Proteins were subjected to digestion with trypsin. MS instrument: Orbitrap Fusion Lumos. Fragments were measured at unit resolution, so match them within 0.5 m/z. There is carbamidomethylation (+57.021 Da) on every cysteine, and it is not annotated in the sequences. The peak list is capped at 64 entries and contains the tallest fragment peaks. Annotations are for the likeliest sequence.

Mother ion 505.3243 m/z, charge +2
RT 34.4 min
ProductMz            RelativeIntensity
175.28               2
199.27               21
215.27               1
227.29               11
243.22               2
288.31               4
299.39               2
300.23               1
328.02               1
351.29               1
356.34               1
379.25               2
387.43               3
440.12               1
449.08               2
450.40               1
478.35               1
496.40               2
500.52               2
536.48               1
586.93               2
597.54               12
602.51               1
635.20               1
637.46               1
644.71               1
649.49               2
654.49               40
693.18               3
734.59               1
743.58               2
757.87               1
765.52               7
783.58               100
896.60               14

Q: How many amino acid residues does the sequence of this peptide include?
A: The peptide has 9 residues.

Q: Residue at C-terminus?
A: Arginine [R].

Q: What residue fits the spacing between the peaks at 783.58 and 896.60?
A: The observed gap, 113.02, agrees with the residue mass of leucine or isoleucine (L/I), 113.08.

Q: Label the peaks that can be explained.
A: 199.27 [a2] | 227.29 [b2] | 288.31 [y2] | 299.39 [y5²⁺] | 387.43 [y3] | 597.54 [y5] | 654.49 [y6] | 765.52 [y7-H2O] | 783.58 [y7] | 896.60 [y8]

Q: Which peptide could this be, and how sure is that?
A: LLEGPLVIR (confidence 99%)

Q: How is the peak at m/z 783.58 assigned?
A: It is y7 at m/z 783.58: the last 7 residues (EGPLVIR), charge 1+.

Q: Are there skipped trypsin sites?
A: Missed cleavages: none.